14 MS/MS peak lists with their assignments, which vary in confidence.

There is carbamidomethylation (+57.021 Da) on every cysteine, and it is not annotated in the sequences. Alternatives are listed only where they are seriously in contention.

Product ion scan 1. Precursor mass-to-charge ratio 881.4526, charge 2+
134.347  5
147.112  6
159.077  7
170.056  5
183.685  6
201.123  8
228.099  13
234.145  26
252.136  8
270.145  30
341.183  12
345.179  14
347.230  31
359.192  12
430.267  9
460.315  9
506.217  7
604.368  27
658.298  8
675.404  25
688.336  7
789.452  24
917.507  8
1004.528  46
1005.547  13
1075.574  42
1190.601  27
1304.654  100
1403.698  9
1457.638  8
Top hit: LSSAVNDASQNASGLLSK, very high
Species: Trichoplusia ni
Cleavage: one end was not made by the enzyme
Matched peaks: 147.11 is y1, 234.15 is y2, 347.23 is y3, 460.32 is y4, 604.37 is y6, 675.40 is y7, 789.45 is y8, 917.51 is y9, 1004.53 is y10, 1075.57 is y11, 1190.60 is y12, 1304.65 is y13, 1403.70 is y14, 201.12 is b2, 359.19 is b4, 270.15 is b3-H2O, 341.18 is b4-H2O, 159.08 is int. SA, 345.18 is int. SSAV

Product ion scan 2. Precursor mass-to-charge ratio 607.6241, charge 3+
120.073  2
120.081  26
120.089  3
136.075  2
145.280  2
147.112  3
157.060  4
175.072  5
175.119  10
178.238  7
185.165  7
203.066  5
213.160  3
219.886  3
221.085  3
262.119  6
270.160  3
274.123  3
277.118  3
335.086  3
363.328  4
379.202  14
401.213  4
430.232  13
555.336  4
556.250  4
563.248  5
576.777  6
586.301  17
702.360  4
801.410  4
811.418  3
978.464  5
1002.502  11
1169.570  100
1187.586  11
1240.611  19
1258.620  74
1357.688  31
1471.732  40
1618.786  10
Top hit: SDFNVAW[Oxidation]LDAERPER, moderate
Matched peaks: 175.12 is y1, 401.21 is y3, 379.20 is y6++, 1187.59 is y9, 1258.62 is y10, 1357.69 is y11, 1471.73 is y12, 1618.79 is y13, 203.07 is b2, 563.25 is b5, 270.16 is y4-H2O++, 1169.57 is y9-H2O, 1240.61 is y10-H2O, 175.07 is a2, 262.12 is int. FN, 120.08 is imm F

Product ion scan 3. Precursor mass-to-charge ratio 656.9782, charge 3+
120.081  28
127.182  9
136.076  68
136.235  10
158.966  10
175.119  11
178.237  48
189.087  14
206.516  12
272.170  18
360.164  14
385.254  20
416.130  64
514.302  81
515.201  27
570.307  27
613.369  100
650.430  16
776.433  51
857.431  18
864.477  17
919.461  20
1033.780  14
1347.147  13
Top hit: DTSNPTEVDFSYVEIPR, high
Species: Trichoplusia ni
Cleavage: one end was not made by the enzyme
Matched peaks: 175.12 is y1, 272.17 is y2, 385.25 is y3, 514.30 is y4, 613.37 is y5, 776.43 is y6, 515.20 is b5, 189.09 is a2, 120.08 is imm F, 136.08 is imm Y

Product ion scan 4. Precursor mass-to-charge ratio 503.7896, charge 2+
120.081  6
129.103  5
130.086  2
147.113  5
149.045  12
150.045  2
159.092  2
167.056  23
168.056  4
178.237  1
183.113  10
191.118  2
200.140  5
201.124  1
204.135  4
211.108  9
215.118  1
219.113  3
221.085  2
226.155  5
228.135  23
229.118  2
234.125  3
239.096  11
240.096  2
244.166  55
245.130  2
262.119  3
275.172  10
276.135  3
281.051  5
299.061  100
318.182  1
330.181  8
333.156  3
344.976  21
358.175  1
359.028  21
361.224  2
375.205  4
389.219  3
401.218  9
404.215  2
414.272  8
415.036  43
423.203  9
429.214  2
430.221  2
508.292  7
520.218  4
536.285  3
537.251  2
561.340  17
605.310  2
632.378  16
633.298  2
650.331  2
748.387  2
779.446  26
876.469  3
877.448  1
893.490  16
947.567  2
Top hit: LNFAFGIPK, very high
Species: Trichoplusia ni
Matched peaks: 147.11 is y1, 244.17 is y2, 414.27 is y4, 561.34 is y5, 632.38 is y6, 779.45 is y7, 893.49 is y8, 228.14 is b2, 375.21 is b3, 650.33 is b6, 129.10 is y1-H2O, 130.09 is y1-NH3, 226.16 is y2-H2O, 876.47 is y8-NH3, 211.11 is b2-NH3, 358.18 is b3-NH3, 429.21 is b4-NH3, 633.30 is b6-NH3, 200.14 is a2, 276.14 is int. AFG, 318.18 is int. FGI, 333.16 is int. NFA, 389.22 is int. AFGI, 423.20 is int. FAFG, 120.08 is imm F

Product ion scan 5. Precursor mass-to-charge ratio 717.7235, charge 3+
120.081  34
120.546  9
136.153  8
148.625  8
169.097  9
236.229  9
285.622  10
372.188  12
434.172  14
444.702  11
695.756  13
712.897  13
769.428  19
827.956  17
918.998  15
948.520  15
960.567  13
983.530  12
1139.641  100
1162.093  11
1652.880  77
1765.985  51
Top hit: VSAGAIDLVAN[Deamidated]MLRPQPELR, moderate
Matched peaks: 1139.64 is y9, 712.90 is y12++, 769.43 is y13++, 1652.88 is y14, 1765.99 is y15, 919.00 is y16++, 169.10 is b2-H2O

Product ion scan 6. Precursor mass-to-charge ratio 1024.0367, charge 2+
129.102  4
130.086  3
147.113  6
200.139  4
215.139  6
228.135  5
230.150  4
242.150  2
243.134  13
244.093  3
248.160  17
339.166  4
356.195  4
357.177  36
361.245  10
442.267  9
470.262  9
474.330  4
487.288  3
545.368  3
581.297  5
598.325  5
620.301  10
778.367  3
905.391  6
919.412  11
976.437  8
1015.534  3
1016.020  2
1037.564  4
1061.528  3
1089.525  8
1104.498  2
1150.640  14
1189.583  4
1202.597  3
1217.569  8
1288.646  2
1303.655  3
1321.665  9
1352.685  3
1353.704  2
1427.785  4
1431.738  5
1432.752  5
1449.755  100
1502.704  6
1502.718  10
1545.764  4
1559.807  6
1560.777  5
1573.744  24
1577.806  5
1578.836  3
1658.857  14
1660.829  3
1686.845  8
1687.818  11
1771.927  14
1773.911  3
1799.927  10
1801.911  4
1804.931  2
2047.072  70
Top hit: LENLQPSDLGQVGEAIITK + a sodium ion in place of a proton (+21.982 Da) (site open), high
Matched peaks: 147.11 is y1, 248.16 is y2, 361.25 is y3, 474.33 is y4, 545.37 is y5, 1352.69 is y13, 1449.76 is y14, 1577.81 is y15, 1804.93 is y17, 243.13 is b2, 357.18 is b3, 470.26 is b4, 598.33 is b5, 919.41 is b8, 1089.53 is b10, 1217.57 is b11, 1502.70 is b14, 1573.74 is b15, 1686.85 is b16, 1799.93 is b17, 129.10 is y1-H2O, 130.09 is y1-NH3, 230.15 is y2-H2O, 1431.74 is y14-H2O, 1432.75 is y14-NH3, 1559.81 is y15-H2O, 1560.78 is y15-NH3, 339.17 is b3-H2O, 581.30 is b5-NH3, 215.14 is a2, 442.27 is a4, 1061.53 is a10, 1189.58 is a11, 1771.93 is a17, 1015.53 is precursor-NH3++, 2047.07 is precursor, 200.14 is int. NL-CO, 228.14 is int. NL, 242.15 is int. LQ, 244.09 is int. EN, 356.20 is int. NLQ

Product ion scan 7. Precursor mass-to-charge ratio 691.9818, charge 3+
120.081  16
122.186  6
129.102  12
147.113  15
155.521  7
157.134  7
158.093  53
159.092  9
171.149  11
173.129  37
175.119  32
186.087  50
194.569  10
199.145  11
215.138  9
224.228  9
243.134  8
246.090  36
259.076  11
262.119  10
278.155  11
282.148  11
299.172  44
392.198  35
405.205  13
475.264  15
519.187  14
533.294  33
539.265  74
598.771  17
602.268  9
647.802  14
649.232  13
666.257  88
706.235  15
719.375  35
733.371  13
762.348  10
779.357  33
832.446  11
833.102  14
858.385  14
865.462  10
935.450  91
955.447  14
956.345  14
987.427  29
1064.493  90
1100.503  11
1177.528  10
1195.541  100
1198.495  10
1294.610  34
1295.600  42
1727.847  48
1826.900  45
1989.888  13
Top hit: M[Oxidation]QENFIVMESEWKEEK via the M+1 peak, very high
Species: Trichoplusia ni
Matched peaks: 147.11 is y1, 533.29 is y4, 719.38 is y5, 935.45 is y7, 1064.49 is y8, 1195.54 is y9, 1294.61 is y10, 647.80 is y10++, 519.19 is b4, 666.26 is b5, 129.10 is y1-H2O, 1177.53 is y9-H2O, 259.08 is b2-NH3, 649.23 is b5-NH3, 262.12 is int. NF, 120.08 is imm F, 159.09 is imm W

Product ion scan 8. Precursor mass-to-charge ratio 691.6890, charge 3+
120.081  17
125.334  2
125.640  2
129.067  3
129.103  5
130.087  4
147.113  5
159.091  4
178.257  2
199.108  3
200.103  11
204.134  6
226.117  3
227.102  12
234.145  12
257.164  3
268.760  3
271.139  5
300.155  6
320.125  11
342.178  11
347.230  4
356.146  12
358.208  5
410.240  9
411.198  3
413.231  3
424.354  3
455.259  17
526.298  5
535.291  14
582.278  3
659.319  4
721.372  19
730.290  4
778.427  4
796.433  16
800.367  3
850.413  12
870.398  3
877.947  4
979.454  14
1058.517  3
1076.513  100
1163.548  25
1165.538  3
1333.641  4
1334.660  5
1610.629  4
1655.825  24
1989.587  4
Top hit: AGAAALAGGVGLSPEEWGMLSK via the M+1 peak, very high
Species: Trichoplusia ni
Matched peaks: 147.11 is y1, 234.15 is y2, 347.23 is y3, 535.29 is y5, 721.37 is y6, 850.41 is y7, 979.45 is y8, 1076.51 is y9, 1163.55 is y10, 582.28 is y10++, 1333.64 is y12, 129.07 is b2, 200.10 is b3, 271.14 is b4, 342.18 is b5, 455.26 is b6, 526.30 is b7, 796.43 is b11, 129.10 is y1-H2O, 130.09 is y1-NH3, 778.43 is b11-H2O, 199.11 is int. PE-CO, 227.10 is int. PE, 356.15 is int. PEE, 730.29 is int. PEEWGM, 159.09 is imm W

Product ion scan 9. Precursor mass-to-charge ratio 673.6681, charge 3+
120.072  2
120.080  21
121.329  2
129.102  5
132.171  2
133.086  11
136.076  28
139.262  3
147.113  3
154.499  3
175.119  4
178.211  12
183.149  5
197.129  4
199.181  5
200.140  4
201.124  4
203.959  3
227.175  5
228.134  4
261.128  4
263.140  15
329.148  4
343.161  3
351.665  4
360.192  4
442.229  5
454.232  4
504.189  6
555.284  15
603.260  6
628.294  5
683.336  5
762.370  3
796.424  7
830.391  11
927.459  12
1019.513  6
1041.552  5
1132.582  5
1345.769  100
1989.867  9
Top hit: NM[Oxidation]NQVVQFLMLQTSYGK via the M+2 peak, very high
Species: Trichoplusia ni
Matched peaks: 147.11 is y1, 454.23 is y4, 555.28 is y5, 683.34 is y6, 796.42 is y7, 927.46 is y8, 504.19 is b4, 603.26 is b5, 830.39 is b7, 129.10 is y1-H2O, 120.08 is imm F, 136.08 is imm Y

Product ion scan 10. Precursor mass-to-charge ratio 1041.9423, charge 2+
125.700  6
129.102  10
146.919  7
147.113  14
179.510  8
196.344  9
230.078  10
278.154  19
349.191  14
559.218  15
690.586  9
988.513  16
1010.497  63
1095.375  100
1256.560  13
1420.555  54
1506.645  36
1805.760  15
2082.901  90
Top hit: EADNFSYMDPIDQSVAMK + a sodium ion in place of a proton (+21.982 Da) (site open), low
Matched peaks: 147.11 is y1, 278.15 is y2, 349.19 is y3, 988.51 is y9, 1256.56 is y11, 1506.65 is y13, 1095.38 is b9, 1420.56 is b12, 1805.76 is b16, 129.10 is y1-H2O, 559.22 is b5-H2O, 230.08 is int. DN

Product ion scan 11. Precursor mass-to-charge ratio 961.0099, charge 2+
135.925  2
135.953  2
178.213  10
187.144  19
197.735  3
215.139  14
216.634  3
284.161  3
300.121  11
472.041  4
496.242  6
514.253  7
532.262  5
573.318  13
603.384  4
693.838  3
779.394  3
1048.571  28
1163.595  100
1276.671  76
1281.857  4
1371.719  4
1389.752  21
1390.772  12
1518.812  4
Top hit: TLSTELLN[Deamidated]STQELLTTR, high
Matched peaks: 603.38 is y5, 1048.57 is y9, 1163.60 is y10, 1276.67 is y11, 1389.75 is y12, 1518.81 is y13, 215.14 is b2, 532.26 is b5, 284.16 is b3-H2O, 514.25 is b5-H2O, 187.14 is a2

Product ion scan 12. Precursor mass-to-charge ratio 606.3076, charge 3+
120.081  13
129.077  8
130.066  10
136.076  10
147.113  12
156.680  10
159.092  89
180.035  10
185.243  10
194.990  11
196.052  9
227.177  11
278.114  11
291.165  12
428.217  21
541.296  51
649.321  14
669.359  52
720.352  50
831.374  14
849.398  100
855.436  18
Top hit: PTASALQWLEAEQTSGK, very high
Species: Trichoplusia ni
Cleavage: one end was not made by the enzyme
Matched peaks: 147.11 is y1, 291.17 is y3, 649.32 is y6, 720.35 is y7, 849.40 is y8, 428.22 is b5, 541.30 is b6, 669.36 is b7, 855.44 is b8, 831.37 is y8-H2O, 159.09 is imm W

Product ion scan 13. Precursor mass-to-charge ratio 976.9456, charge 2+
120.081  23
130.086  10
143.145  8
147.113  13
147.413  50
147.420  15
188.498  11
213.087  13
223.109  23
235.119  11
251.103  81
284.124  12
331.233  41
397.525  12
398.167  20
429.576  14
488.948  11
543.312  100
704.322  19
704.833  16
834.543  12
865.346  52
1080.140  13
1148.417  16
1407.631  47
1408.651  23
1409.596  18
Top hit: SYFFPHDQGNTDPDALK via the M+1 peak, high
Species: Trichoplusia ni
Matched peaks: 147.11 is y1, 331.23 is y3, 543.31 is y5, 1407.63 is y13, 704.32 is y13++, 251.10 is b2, 398.17 is b3, 1409.60 is b12, 130.09 is y1-NH3, 223.11 is a2, 213.09 is int. DP, 235.12 is int. PH, 284.12 is int. PDA, 120.08 is imm F

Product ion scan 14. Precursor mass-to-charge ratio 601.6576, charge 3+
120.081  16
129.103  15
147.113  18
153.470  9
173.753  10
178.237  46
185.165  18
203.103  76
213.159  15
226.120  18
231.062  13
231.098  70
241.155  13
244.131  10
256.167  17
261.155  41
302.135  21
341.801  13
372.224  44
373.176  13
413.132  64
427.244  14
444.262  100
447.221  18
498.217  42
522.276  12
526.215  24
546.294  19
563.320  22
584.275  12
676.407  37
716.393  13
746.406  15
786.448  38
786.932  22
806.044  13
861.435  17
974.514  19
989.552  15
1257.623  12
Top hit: TEAALVDKLDSLVADNK via the M+1 peak, very high
Matched peaks: 147.11 is y1, 261.16 is y2, 447.22 is y4, 546.29 is y5, 746.41 is y7, 861.44 is y8, 974.51 is y9, 231.10 is b2, 302.14 is b3, 373.18 is b4, 129.10 is y1-H2O, 244.13 is y2-NH3, 203.10 is a2, 256.17 is int. AAL

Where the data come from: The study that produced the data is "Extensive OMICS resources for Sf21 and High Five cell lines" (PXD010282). Organisms in this study: Spodoptera frugiperda and Trichoplusia ni. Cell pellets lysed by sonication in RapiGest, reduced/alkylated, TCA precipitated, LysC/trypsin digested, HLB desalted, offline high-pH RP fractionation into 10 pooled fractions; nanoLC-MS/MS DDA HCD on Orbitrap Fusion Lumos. For digestion, trypsin was used. Charge deconvolution was applied to those fragments whose charge was readable.